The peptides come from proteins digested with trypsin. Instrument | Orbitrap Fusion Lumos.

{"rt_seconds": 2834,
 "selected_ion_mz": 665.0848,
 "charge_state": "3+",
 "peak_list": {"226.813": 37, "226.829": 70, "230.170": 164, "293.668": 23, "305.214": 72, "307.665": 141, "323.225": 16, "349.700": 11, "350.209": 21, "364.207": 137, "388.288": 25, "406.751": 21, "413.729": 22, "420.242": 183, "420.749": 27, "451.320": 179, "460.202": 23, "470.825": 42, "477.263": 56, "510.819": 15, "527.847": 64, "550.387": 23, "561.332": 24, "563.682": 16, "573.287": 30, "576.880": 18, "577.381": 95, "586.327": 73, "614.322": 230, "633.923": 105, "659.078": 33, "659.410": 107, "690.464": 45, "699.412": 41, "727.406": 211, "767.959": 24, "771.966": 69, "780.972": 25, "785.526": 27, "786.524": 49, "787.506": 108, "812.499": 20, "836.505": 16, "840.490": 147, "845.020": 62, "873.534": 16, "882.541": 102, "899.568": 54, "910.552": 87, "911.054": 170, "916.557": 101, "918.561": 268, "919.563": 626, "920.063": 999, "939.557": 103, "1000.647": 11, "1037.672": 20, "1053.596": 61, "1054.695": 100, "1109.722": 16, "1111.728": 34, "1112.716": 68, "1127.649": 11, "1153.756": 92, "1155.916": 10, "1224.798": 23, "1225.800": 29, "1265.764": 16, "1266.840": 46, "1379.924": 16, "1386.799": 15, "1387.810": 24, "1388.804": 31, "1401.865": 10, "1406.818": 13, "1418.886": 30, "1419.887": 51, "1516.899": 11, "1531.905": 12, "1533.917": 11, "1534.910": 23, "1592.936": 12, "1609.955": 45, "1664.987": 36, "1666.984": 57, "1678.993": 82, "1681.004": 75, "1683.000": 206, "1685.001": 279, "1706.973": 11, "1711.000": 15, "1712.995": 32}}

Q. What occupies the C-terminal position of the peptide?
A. K (lysine).

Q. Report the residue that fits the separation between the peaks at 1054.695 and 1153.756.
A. A residue mass of 99.068, that of valine (V), matches the observed gap of 99.061.

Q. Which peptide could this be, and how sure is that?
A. (+304.21)-DGHLIVNGK(+304.21)K(+304.21)
Conf.: 0.99

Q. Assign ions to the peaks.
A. 305.214: cleaved tag, 307.665: b3^2+, 364.207: b4^2+, 420.242: b1, 420.749: b5^2+, 451.320: y1, 470.825: y3^2+, 477.263: b2, 527.847: y4^2+, 577.381: y5^2+, 586.327: a3, 614.322: b3, 633.923: y6^2+, 659.078: prec-18^3+, 659.410: prec-17^3+, 690.464: y7^2+, 699.412: a4, 727.406: b4, 771.966: b9^2+, 787.506: y9^2+, 812.499: a5, 840.490: b5, 939.557: b6, 1053.596: b7, 1054.695: y4, 1153.756: y5, 1266.840: y6, 1379.924: y7

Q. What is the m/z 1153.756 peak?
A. The ion at m/z 1153.756 is y5, corresponding to the last 5 residues (VNGKK), charge 1+.

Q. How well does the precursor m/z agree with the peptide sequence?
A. Calculated m/z 665.0840 implies an error of +1.2 ppm.

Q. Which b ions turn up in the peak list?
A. b1, b2, b3, b4, b5, b6, b7 and b9.